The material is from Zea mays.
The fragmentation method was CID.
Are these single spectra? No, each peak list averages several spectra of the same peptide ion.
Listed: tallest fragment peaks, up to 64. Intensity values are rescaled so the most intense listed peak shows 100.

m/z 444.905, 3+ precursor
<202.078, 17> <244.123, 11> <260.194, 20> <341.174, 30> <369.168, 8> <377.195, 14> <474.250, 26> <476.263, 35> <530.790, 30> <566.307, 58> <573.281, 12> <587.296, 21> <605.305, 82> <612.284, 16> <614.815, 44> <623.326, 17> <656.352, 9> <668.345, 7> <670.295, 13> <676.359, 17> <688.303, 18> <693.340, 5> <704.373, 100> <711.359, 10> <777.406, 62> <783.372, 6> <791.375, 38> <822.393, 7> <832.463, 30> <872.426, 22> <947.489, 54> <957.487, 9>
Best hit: SNALDKVESEIK
Reliability: 0.99
Mods: none | Calculated mass: 1331.6933 Da | Matched intensity: 68% | Backbone bonds with an ion: 9 of 11 | Order not shown by the fragments: S9-E10, I11-K12
Annotation: 260.194 [y2], 476.263 [y4], 605.305 [y5], 704.373 [y6], 832.463 [y7], 947.489 [y8], 474.250 [y8++], 530.790 [y9++], 566.307 [y10++], 623.326 [y11++], 202.078 [b2], 587.296 [y5-H2O], 614.815 [y11-NH3++], 369.168 [b4-NH3], 612.284 [b6-NH3], 711.359 [b7-NH3], 244.123 [internal DK]